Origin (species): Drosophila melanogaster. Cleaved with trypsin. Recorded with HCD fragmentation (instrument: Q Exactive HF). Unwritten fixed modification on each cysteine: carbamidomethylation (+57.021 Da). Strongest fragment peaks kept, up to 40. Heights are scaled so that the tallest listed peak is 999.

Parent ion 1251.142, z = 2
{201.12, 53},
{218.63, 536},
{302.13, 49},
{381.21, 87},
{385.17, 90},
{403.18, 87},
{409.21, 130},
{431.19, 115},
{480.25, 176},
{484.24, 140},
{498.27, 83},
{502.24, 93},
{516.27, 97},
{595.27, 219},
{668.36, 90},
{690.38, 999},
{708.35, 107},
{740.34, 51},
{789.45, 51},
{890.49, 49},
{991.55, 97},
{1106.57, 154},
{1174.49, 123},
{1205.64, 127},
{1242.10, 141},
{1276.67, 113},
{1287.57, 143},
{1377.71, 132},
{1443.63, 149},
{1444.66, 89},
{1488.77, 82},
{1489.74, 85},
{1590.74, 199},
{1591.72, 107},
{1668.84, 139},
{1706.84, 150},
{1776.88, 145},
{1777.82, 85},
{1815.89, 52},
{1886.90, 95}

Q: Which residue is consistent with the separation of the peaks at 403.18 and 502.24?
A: gap=99.06; residue=valine (V); residue mass=99.07

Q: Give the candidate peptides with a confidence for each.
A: TVSDVIAFYQTAVDTTVPFDALK, firm

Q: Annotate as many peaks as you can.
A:
mz,ion
201.12,b2
302.13,internal VSD
385.17,b4-H2O
403.18,b4
431.19,internal PFDA
484.24,b5-H2O
502.24,b5
668.36,b7-H2O
690.38,y6
789.45,y7
890.49,y8
991.55,y9
1106.57,y10
1205.64,y11
1276.67,y12
1377.71,y13
1488.77,y14-NH3
1668.84,y15
1815.89,y16

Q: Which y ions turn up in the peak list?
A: y6, y7, y8, y9, y10, y11, y12, y13, y15 and y16.

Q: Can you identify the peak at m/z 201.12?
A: You are looking at b2 at m/z 201.12, which corresponds to the first 2 residues (TV), charge 1+.

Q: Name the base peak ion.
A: The ion observed at m/z 690.38 is y6. It represents the last 6 residues (PFDALK), charge 1+.

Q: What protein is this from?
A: Large ribosomal subunit protein mL50 (mRpL50, Q9V3E3), residues 110 to 132.